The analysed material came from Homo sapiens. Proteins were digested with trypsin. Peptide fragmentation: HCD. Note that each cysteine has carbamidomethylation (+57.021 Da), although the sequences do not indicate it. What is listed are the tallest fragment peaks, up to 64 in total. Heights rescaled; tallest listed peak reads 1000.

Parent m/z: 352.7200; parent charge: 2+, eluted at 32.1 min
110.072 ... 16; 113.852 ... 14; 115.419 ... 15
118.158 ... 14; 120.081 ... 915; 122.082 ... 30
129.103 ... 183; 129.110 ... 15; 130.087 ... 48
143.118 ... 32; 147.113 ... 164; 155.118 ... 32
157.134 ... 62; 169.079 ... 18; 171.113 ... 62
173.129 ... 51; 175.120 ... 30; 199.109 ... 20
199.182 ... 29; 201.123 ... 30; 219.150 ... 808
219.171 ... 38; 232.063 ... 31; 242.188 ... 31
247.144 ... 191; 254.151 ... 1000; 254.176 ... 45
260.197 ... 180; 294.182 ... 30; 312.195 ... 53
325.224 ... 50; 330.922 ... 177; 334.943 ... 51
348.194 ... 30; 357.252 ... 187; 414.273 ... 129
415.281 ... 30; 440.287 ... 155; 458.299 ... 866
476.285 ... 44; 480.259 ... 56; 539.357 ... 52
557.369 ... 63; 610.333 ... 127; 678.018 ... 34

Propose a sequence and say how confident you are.
FVTPLK 90%

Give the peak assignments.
[(120.081, "immonium F"), (129.103, "y1-H2O"), (130.087, "y1-NH3"), (147.113, "y1"), (171.113, "internal-TP-CO"), (173.129, "internal-VT-CO"), (199.109, "internal-TP"), (201.123, "internal-VT"), (219.150, "a2"), (242.188, "y2-H2O"), (247.144, "b2"), (260.197, "y2"), (294.182, "internal-TPL-H2O"), (312.195, "internal-TPL"), (348.194, "b3"), (357.252, "y3"), (440.287, "y4-H2O"), (458.299, "y4"), (539.357, "y5-H2O"), (557.369, "y5")]

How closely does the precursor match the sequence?
Expected m/z 352.7207; deviation -2.0 ppm.

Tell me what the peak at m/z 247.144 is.
The peak at m/z 247.144 is b2: the first 2 residues (FV), charge 1+.

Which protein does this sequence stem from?
DNA polymerase epsilon subunit 3 (POLE3, Q9NRF9), residues 81 to 86.

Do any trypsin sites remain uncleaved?
Zero missed sites.